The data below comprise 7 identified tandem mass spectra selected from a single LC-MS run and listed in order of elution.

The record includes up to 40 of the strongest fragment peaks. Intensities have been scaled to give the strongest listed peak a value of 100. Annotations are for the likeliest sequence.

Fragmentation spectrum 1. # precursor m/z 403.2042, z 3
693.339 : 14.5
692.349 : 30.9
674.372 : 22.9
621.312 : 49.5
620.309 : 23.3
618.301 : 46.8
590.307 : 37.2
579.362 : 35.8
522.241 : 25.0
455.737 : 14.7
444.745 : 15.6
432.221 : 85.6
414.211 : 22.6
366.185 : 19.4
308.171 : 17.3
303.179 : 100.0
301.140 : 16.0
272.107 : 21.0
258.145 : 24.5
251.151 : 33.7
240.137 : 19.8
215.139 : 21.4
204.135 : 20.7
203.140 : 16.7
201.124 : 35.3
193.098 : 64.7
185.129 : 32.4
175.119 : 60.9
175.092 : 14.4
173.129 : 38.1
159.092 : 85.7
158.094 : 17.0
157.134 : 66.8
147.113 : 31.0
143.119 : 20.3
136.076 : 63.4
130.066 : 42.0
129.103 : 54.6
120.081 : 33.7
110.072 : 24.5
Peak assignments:
175.119 → y(1) +R
303.179 → y(3) +GA
432.221 → y(4) +E
618.301 → y(5) +W
251.151 → b(2) +LH
308.171 → b(3) +G
590.307 → b(6) +PGQ
158.094 → y(1)-NH3
414.211 → y(4)-H2O
301.140 → y(5)-NH3 2+
110.072 → imm. H
159.092 → imm. W
Match: LHGPGQWEGAR
Certainty: high, 99%
Modified residues: none | Formula: C53H78N18O15 | Intensity explained: 39% | Bonds covered: 6 of 10

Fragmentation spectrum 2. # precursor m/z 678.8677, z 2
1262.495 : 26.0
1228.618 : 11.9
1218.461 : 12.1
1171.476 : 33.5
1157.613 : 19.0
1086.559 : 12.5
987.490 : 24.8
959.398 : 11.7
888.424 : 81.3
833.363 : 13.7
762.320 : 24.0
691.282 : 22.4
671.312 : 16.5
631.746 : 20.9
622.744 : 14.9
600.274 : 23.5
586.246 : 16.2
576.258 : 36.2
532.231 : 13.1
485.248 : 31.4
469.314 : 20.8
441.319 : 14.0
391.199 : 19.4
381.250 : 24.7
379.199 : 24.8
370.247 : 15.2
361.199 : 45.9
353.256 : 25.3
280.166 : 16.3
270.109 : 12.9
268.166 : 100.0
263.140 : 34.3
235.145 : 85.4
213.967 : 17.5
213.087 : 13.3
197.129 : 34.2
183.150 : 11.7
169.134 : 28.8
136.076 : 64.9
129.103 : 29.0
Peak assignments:
361.199 → y(2) +WR
888.424 → y(7)
987.490 → y(8) +V
1086.559 → y(9) +V
370.247 → b(4)
469.314 → b(5) +V
485.248 → y(8)-H2O 2+
441.319 → a(5)
Match: KAAVVPDTVDWR
Certainty: high, 99%
Modified residues: none | Formula: C61H97N17O18 | Intensity explained: 22% | Bonds covered: 4 of 11 | Source protein: Cathepsin L.1 isoform X1 (ctsl.1, A0A8M2B577) | Residues: 114-125

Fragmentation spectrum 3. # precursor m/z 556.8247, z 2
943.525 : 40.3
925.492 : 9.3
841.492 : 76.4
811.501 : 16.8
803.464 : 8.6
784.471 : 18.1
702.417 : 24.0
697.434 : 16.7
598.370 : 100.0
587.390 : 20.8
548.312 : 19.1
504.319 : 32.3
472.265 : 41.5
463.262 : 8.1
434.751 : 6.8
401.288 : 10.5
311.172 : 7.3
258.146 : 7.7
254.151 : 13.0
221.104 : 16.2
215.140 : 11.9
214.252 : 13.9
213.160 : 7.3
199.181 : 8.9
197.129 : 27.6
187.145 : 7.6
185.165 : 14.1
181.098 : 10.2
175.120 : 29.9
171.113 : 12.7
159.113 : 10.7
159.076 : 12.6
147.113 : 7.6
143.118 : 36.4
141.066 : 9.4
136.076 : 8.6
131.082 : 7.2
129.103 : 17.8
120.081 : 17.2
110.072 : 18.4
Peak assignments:
175.120 → y(1) +R
598.370 → y(5)
697.434 → y(6) +V
784.471 → y(7) +S
841.492 → y(8) +G
159.076 → b(2) +GT
141.066 → b(2)-H2O
254.151 → b(3)-H2O
311.172 → b(4)-H2O
131.082 → a(2)
548.312 → precursor-NH3 2+
258.146 → internal IGS
Match: GTIGSVPVNLR
Certainty: high, 99%
Modified residues: none | Formula: C48H85N15O15 | Intensity explained: 41% | Bonds covered: 6 of 10 | Source protein: Aminopeptidase (enpep, B8JIB4) | Residues: 768-778

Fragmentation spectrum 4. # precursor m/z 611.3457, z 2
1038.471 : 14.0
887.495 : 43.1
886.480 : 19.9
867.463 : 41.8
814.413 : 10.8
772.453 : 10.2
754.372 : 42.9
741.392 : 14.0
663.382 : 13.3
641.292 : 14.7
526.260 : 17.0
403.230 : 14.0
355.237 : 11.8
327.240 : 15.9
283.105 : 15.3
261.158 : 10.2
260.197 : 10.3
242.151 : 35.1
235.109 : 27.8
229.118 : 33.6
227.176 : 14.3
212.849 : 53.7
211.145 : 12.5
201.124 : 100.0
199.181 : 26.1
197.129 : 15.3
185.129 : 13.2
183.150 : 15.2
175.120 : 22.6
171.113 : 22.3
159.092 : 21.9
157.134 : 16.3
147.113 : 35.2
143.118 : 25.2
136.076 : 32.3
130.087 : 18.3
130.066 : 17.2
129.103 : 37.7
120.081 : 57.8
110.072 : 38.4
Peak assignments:
175.120 → y(1) +R
526.260 → y(4) +YST
641.292 → y(5) +D
754.372 → y(6) +I
867.463 → y(7) +L
171.113 → b(2) +LG
242.151 → b(3) +A
355.237 → b(4) +L
143.118 → a(2)
327.240 → a(4)
136.076 → imm. Y
Match: LGALLIDYSTR
Certainty: high, 99%
Modified residues: none | Formula: C55H92N14O17 | Intensity explained: 28% | Bonds covered: 7 of 10 | Source protein: Protein-glutamine gamma-glutamyltransferase 2 (tgm2b, Q1ECX3) | Residues: 555-565

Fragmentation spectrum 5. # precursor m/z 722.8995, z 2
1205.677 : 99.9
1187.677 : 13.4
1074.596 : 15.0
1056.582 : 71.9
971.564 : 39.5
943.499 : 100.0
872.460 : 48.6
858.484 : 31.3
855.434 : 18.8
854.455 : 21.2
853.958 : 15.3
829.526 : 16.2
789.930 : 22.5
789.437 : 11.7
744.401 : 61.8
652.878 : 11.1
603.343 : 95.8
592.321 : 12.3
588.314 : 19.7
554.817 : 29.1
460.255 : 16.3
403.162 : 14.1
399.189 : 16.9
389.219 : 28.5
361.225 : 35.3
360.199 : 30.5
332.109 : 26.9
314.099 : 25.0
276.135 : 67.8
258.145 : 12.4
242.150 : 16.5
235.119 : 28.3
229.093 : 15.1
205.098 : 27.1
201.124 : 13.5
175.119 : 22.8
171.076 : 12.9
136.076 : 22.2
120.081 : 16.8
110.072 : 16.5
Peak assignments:
175.119 → y(1) +R
360.199 → y(4) +AGG
588.314 → y(6) +LD
744.401 → y(8) +GV
872.460 → y(9) +Q
943.499 → y(10) +A
1056.582 → y(11) +L
205.098 → b(2) +FG
276.135 → b(3) +A
389.219 → b(4) +I
854.455 → y(9)-H2O
855.434 → y(9)-NH3
361.225 → a(4)
242.150 → internal GAI
120.081 → imm. F
Match: FGAILAQGVLDAGGR
Certainty: high, 99%
Modified residues: none | Formula: C64H105N19O19 | Intensity explained: 48% | Bonds covered: 9 of 14 | Source protein: 26S proteasome non-ATPase regulatory subunit 1 (psmd1, F1QK93) | Residues: 729-743
Likely co-fragmented peptide: ESDLQQYVPHLQNNTILR, 3+, precursor 723.37. Ions: b(3) 332.109, y(7) 858.484, y(8) 971.564, y(10) 1205.677

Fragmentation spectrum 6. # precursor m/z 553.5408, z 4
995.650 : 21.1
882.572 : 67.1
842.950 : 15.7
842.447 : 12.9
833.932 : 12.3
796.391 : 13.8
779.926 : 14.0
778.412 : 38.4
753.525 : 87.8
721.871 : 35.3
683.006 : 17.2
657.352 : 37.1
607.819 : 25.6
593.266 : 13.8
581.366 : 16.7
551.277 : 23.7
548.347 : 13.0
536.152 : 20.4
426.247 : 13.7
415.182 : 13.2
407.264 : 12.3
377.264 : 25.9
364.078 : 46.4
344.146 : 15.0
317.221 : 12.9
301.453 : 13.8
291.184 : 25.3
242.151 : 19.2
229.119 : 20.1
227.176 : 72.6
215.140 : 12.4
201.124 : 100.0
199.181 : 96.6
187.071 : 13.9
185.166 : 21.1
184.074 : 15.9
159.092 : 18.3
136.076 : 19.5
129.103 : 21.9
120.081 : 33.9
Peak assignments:
581.366 → y(4)
291.184 → y(4) 2+
551.277 → y(8) 2+
607.819 → y(9) 2+ +L
657.352 → y(10) 2+ +V
721.871 → y(11) 2+ +E
778.412 → y(12) 2+ +L
842.447 → y(13) 2+ +Q
229.119 → b(2) +DI
344.146 → b(3) +D
415.182 → b(4) +A
833.932 → y(13)-NH3 2+
201.124 → a(2)
120.081 → imm. F
842.950 → y(13) 2+ isotope
Match: DIDALQLEVLFEEDHRLR
Certainty: high, 99%
Modified residues: none | Formula: C97H155N27O32 | Intensity explained: 38% | Bonds covered: 10 of 17 | Source protein: Lysosomal alpha-glucosidase isoform X1 (gaa2, A0A8M3AXU8) | Residues: 195-212

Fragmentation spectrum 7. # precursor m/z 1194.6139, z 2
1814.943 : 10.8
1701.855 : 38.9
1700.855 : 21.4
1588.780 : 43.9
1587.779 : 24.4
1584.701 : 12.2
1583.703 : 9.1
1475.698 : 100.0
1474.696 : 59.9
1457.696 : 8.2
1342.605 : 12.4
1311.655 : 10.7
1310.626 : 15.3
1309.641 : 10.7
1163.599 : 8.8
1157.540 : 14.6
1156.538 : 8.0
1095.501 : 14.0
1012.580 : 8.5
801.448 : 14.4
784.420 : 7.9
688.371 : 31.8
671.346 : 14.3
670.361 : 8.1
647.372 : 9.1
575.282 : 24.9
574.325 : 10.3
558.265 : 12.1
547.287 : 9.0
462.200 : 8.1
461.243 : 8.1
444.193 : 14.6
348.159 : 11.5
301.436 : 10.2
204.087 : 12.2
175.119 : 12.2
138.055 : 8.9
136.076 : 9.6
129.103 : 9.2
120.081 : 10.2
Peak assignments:
647.372 → y(6)
1474.696 → y(13)
1587.779 → y(14) +L
1700.855 → y(15) +I
462.200 → b(4)
575.282 → b(5) +L
688.371 → b(6) +I
801.448 → b(7) +I
129.103 → y(1)-H2O
444.193 → b(4)-H2O
558.265 → b(5)-NH3
670.361 → b(6)-H2O
671.346 → b(6)-NH3
784.420 → b(7)-NH3
547.287 → a(5)
348.159 → internal LSM(ox)
461.243 → internal LSM(ox)L
1475.698 → y(13) isotope
1588.780 → y(14) isotope
1701.855 → y(15) isotope
Match: NLSM(ox)LIILPDEIEDETTGLQK
Certainty: fairly high, 90%
Modified residues: oxidation on M4 | Formula: C103H174N24O38S | Intensity explained: 68% | Bonds covered: 6 of 20 | Source protein: Leukocyte elastase inhibitor (serpinb1l1, F1R9A9) | Residues: 230-250

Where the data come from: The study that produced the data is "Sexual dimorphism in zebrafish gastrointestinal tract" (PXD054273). Source species: Danio rerio. GI tract homogenized in 1% SDS with sonication; proteins run ~2 cm into 12% SDS-PAGE, in-gel reduction, alkylation and trypsin digestion; peptides extracted with formic acid/acetonitrile; label-free LC-MS/MS on Q Exactive HF. Sample conditions: material: gastrointestinal tract. Proteins were cut into peptides with trypsin. Setup: Q Exactive HF, HCD.